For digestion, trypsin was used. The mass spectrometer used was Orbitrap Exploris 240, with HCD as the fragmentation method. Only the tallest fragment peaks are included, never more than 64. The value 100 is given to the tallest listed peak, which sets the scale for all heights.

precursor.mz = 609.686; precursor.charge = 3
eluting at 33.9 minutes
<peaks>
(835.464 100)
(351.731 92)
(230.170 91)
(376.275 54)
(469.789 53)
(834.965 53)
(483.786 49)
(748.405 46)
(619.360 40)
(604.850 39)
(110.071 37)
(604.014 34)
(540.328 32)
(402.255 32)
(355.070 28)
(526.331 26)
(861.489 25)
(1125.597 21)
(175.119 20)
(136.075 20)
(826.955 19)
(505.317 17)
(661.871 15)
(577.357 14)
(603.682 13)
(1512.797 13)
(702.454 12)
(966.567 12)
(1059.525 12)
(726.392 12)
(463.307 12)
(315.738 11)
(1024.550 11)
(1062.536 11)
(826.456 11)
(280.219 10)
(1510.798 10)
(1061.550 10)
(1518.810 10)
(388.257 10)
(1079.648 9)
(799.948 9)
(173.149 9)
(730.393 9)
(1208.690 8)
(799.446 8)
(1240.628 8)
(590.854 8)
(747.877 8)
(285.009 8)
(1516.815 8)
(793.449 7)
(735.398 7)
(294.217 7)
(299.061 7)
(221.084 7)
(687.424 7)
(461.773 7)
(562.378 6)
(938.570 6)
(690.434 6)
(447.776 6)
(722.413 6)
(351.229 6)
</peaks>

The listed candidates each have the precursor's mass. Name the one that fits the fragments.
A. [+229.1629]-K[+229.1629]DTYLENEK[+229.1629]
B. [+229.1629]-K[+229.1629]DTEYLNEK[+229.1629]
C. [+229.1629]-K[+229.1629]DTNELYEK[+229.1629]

Option A: [+229.1629]-K[+229.1629]DTYLENEK[+229.1629].

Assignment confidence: high
Fragment annotation:
Imm-Y 136.08
whole tag 230.17
b1 2+ 294.22
b2 2+ 351.73
y1 376.28
b3 2+ 402.26
b4 2+ 483.79
y2 505.32
b5 2+ 540.33
p-H2O 3+ 603.68
p-NH3 3+ 604.01
b6 2+ 604.85
y3 619.36
b7 2+ 661.87
b2 702.45
b8 2+ 726.39
y4-H2O 730.39
y4 748.41
y5 861.49
a4 938.57
b4 966.57
y6 1024.55
b5 1079.65
y7 1125.60
b6 1208.69
y8 1240.63